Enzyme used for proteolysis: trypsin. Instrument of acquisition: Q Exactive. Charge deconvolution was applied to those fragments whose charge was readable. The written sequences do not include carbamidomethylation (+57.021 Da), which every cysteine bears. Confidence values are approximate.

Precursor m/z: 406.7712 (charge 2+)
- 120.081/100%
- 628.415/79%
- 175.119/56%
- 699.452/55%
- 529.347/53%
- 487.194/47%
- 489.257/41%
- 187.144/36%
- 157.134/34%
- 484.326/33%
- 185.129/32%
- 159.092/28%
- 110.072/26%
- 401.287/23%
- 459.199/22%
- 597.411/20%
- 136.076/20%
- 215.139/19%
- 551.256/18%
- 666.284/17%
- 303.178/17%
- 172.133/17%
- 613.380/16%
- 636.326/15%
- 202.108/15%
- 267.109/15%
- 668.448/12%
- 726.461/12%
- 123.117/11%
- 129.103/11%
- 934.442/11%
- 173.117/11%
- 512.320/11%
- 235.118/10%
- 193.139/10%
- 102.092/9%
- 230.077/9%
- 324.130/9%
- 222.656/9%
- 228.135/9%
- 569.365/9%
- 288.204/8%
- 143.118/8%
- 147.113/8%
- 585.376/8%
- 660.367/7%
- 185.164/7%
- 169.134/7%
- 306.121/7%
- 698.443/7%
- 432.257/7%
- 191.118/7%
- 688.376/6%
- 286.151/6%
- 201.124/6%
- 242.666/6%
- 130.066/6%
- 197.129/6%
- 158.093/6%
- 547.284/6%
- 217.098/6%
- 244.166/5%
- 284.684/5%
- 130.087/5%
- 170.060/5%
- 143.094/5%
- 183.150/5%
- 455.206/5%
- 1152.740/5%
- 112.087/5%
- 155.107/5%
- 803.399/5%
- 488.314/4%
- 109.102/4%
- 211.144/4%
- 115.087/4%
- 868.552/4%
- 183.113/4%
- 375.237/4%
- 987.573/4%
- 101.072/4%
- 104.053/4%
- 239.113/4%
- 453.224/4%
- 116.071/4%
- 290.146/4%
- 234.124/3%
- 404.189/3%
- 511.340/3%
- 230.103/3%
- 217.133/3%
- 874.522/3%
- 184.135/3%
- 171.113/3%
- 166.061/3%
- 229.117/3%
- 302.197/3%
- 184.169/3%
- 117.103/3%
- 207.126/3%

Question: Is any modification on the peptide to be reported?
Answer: None.

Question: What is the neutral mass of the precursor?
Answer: A neutral mass of 811.528 Da follows from (m/z − 1.00728) × 2.

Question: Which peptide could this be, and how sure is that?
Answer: {"LAVQLLR": "confident, 99%"}

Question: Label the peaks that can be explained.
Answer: y1 175.119, y2 288.204, y3 401.287, y4 529.347, y5 628.415, y6 699.452, b2 185.129, y1-17 158.093, y4-18 511.340, y4-17 512.320, a2 157.134, imm Q 101.072, imm R-17 112.087

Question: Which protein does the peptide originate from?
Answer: Tb-292 membrane associated protein (Tb03.5L5.760, Q580S2), residues 1989 to 1995.